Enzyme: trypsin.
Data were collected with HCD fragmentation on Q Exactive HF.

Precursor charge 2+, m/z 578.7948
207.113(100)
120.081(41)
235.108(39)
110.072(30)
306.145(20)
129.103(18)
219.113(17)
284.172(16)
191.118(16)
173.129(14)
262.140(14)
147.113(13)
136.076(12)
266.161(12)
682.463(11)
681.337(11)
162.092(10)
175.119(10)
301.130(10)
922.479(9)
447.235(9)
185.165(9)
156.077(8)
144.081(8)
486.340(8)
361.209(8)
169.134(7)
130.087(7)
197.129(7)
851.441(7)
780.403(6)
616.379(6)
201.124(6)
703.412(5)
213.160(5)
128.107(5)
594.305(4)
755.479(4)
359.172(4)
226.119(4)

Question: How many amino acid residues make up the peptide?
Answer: Number of residues: 10.

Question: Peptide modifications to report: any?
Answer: No, none to report.

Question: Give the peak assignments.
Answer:
147.113 y1
284.172 y2
447.235 y3
594.305 y4
681.337 y5
780.403 y6
851.441 y7
922.479 y8
235.108 b2
306.145 b3
129.103 y1-H2O
130.087 y1-NH3
266.161 y2-H2O
359.172 b4-H2O
207.113 a2
191.118 int. FA-CO
219.113 int. FA
301.130 int. YH
110.072 imm. H
120.081 imm. F
136.076 imm. Y

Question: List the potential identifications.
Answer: SFAAVSFYHK
Confidence in the match: 99%

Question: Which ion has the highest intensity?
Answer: m/z 207.113 is assigned as a2, that is, the first 2 residues (SF), charge 1+, minus CO.

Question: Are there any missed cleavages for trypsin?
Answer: Missed cleavages: none.

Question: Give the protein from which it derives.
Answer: Fatty acid synthase (Fasn, P19096), residues 2410 to 2419.

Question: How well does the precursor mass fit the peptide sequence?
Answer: The expected m/z is 578.7929, making the error +3.2 ppm.